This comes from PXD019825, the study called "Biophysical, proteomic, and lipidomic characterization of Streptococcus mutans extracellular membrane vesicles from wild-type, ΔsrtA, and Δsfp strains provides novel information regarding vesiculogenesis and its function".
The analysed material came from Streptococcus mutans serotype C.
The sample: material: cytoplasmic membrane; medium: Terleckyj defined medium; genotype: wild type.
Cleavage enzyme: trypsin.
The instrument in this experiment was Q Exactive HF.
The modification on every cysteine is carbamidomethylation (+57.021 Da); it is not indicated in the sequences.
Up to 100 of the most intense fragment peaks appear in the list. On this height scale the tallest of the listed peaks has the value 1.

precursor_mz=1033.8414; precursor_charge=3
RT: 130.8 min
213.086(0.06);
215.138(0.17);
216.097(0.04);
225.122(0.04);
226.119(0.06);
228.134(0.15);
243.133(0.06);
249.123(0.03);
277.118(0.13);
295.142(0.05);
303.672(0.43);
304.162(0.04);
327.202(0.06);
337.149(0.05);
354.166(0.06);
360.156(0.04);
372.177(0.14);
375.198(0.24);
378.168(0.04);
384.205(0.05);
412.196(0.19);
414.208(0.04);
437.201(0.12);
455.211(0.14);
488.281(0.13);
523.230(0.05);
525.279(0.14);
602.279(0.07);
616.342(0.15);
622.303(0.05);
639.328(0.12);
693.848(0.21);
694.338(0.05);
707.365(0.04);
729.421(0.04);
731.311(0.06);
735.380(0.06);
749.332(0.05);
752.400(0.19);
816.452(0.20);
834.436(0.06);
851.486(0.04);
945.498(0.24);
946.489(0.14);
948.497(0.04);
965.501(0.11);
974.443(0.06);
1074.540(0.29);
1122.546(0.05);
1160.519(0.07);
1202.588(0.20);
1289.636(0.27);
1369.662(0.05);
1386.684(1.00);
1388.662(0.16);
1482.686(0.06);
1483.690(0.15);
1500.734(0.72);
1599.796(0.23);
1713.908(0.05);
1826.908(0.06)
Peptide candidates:
1) EIETFEPGAWINLVNPSQEESLQIAER (90%)
Mods: none
Elemental formula: C137H211N35O47
Theoretical neutral mass: 3098.5197 Da
Error: -5.6 ppm
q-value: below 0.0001
What each peak is: 1386.684 y12 | 1500.734 b13 | 1074.540 y9 | 1289.636 y11 | 945.498 y8 | 375.198 y3 | 1599.796 b14 | 693.848 y12++ | 816.452 y7 | 1202.588 y10 | 412.196 int. PGAW | 215.138 a2 | 1483.690 b13-NH3 | 228.134 int. IN | 616.342 y5 | 525.279 int. PGAWI | 455.211 b4-H2O | 372.177 b3 | 277.118 int. FE | 488.281 y4 | 639.328 int. PGAWIN | 1160.519 b10 | 602.279 b5-H2O | 243.133 b2 | 354.166 b3-H2O | 226.119 int. PGA | 1826.908 y16 | 731.311 b6-H2O | 327.202 int. NLV | 974.443 b9 | 1369.662 b12-H2O | 749.332 b6 | 378.168 int. ETF | 729.421 y6 | 360.156 int. ETF-H2O | 225.122 b2-H2O | 304.162 y2 | 216.097 int. SQ | 249.123 int. TF